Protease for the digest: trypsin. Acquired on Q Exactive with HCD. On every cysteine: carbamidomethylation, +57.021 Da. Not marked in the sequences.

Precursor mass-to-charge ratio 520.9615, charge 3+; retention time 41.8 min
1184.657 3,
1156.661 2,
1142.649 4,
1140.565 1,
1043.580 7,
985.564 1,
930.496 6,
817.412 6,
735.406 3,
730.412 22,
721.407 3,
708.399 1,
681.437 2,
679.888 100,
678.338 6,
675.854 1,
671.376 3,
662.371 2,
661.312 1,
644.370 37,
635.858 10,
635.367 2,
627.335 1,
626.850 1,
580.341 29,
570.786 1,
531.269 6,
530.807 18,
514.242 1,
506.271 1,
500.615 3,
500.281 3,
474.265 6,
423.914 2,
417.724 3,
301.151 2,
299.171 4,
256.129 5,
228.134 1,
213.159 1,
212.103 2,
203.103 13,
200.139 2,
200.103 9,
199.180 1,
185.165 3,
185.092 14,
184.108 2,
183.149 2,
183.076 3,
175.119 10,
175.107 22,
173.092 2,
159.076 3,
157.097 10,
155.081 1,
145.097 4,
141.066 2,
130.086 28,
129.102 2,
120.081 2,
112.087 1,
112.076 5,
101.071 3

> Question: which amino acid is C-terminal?
Arginine (R)

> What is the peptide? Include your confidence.
TTAQVLIRFPMQR (very strong)

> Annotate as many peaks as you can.
imm(Q) (101.071); imm(R-NH3) (112.087); imm(F) (120.081); TA-CO internal (145.097); TA-H2O internal (155.081); TA internal (173.092); a2 (175.107); y1 (175.119); b2-H2O (185.092); VL-CO internal (185.165); AQ internal (200.103); QV-CO internal (200.139); b2 (203.103); VL internal (213.159); QV internal (228.134); b3-H2O (256.129); AQV internal (299.171); TAQ internal (301.151); y6++ (417.724); y7++ (474.265); y4-NH3 (514.242); y8++ (530.807); y4 (531.269); y9++ (580.341); y10-NH3++ (635.858); y10++ (644.370); y5-NH3 (661.312); y11-NH3++ (671.376); y5 (678.338); y11++ (679.888); y12-H2O++ (721.407); y12++ (730.412); y6-NH3 (817.412); y7-NH3 (930.496); y8-NH3 (1043.580); y9-NH3 (1142.649)

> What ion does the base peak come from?
Assignment for m/z 679.888: y11++, i.e. the last 11 residues (AQVLIRFPMQR), charge 2+.